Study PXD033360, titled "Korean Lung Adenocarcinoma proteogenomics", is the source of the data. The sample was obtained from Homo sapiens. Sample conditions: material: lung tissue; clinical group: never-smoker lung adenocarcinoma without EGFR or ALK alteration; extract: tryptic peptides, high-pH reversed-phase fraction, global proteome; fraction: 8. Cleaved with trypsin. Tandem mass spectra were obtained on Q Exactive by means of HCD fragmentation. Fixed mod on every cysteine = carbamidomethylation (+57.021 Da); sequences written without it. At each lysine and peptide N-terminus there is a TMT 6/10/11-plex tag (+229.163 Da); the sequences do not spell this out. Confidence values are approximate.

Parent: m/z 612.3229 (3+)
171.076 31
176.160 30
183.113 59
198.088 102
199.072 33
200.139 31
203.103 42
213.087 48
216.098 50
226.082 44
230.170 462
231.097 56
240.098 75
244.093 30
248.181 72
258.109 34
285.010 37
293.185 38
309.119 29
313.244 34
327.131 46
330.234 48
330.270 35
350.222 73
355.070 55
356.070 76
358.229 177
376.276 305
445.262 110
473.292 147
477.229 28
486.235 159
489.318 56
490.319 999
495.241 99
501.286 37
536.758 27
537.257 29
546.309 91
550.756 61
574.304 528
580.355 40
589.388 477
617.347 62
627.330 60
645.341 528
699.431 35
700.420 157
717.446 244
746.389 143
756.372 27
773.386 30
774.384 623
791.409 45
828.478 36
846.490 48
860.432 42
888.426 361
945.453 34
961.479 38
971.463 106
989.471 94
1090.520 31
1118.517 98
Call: QSEAENTEQVNK
Confidence in the match: high, 99%
Modified residues: only the fixed ones | Elemental formula: C70[13C]8H129N19[15N]2O29 | Theoretical neutral mass: 1833.9474 Da | Precursor mass error: -0.3 ppm | Explained intensity: 83% | Species: Homo sapiens | Precursor neutral mass: 1833.947 Da
Assignments:
171.076 31 unknown
176.160 30 unknown
183.113 59 unknown
198.088 102 int(NT-18)
199.072 33 unknown
200.139 31 unknown
203.103 42 int(TE-28)
213.087 48 int(TE-18)
216.098 50 int(NT)
226.082 44 int(EN-18)
230.170 462 intact tag
231.097 56 int(TE)
240.098 75 int(EQ-18)
244.093 30 int(EN)
248.181 72 unknown
258.109 34 int(EQ)
285.010 37 unknown
293.185 38 unknown
309.119 29 unknown
313.244 34 unknown
327.131 46 unknown
330.234 48 a1
330.270 35 unknown
350.222 73 unknown
355.070 55 unknown
356.070 76 unknown
358.229 177 b1
376.276 305 y1
445.262 110 b2
473.292 147 y2-17
477.229 28 unknown
486.235 159 unknown
489.318 56 unknown
490.319 999 y2
495.241 99 unknown
501.286 37 unknown
536.758 27 unknown
537.257 29 unknown
546.309 91 a3
550.756 61 unknown
574.304 528 b3
580.355 40 unknown
589.388 477 y3
617.347 62 a4
627.330 60 b4-18
645.341 528 b4
699.431 35 y4-18
700.420 157 y4-17
717.446 244 y4
746.389 143 a5
756.372 27 b5-18
773.386 30 unknown
774.384 623 b5
791.409 45 unknown
828.478 36 y5-18
846.490 48 y5
860.432 42 a6
888.426 361 b6
945.453 34 unknown
961.479 38 a7
971.463 106 b7-18
989.471 94 b7
1090.520 31 a8
1118.517 98 b8